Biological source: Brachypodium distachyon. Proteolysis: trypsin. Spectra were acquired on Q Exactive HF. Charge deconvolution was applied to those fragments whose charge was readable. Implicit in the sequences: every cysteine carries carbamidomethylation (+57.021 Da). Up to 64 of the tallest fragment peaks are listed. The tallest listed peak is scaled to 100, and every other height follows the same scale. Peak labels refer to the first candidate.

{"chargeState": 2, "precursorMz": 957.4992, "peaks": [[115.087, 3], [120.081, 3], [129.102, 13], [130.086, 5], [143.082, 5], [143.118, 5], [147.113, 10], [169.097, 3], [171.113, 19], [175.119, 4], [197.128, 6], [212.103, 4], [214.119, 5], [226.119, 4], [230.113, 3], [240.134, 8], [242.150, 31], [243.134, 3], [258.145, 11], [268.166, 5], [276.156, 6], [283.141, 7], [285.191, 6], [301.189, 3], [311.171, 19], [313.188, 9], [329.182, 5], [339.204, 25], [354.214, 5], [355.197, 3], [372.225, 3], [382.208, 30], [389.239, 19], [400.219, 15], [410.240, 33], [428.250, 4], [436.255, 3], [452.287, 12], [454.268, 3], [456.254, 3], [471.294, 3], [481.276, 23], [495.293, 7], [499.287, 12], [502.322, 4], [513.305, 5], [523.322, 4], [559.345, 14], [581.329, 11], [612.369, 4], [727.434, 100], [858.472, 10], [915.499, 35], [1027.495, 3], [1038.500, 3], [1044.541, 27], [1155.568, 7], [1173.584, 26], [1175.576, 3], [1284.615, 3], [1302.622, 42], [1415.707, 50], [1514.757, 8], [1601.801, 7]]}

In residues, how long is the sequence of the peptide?
It has 19 residues.

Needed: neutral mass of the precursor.
By the relation M = (m/z − 1.00728) × 2, M is 1912.984 Da.

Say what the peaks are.
y1 (147.11), y2 (276.16), y3 (389.24), y4 (502.32), y5 (559.35), y7 (727.43), y8 (858.47), y9 (915.50), y10 (1044.54), y11 (1173.58), y12 (1302.62), y13 (1415.71), y15 (1601.80), b2 (171.11), b3 (242.15), b4 (313.19), b5 (400.22), b6 (499.29), b7 (612.37), b13 (1284.62), y1-H2O (129.10), y1-NH3 (130.09), y2-H2O (258.15), y11-H2O (1155.57), b5-H2O (382.21), b6-H2O (481.28), b11-H2O (1038.50), a2 (143.12), a4 (285.19), a5 (372.23), a6 (471.29), int(AA-CO) (115.09), int(AA) (143.08), int(PA) (169.10), int(AAS-H2O) (212.10), int(AAA) (214.12), int(PAG) (226.12), int(AAS) (230.11), int(LE) (243.13), int(AASV) (329.18), int(PAGL) (339.20), int(PAGLL) (452.29), int(PAGLLE) (581.33)

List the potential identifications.
1. VAAASVLEEEGMPAGLLEK, 0.99

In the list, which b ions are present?
b2, b3, b4, b5, b6, b7 and b13.

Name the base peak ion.
Peak at m/z 727.434, assigned y7: the last 7 residues (PAGLLEK), charge 1+.

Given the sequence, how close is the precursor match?
Calculated m/z 957.4981 implies an error of +1.2 ppm.